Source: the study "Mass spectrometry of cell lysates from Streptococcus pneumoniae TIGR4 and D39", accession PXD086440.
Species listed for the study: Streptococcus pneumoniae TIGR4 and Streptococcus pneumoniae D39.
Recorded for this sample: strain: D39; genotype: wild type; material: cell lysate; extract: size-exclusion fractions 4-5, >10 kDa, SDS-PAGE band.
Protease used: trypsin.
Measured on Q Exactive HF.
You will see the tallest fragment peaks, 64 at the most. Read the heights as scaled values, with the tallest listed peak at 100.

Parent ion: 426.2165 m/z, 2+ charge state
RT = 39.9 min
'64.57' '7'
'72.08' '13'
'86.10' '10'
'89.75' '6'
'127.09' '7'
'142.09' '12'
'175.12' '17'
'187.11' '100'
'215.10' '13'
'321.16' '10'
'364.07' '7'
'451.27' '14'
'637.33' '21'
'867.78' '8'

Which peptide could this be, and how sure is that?
DVADIYR, 95%

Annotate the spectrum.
[(72.08, "Imm-V"), (86.10, "Imm-L/I"), (175.12, "y1"), (187.11, "a2"), (215.10, "b2"), (321.16, "y2-NH3"), (451.27, "y3"), (637.33, "y5")]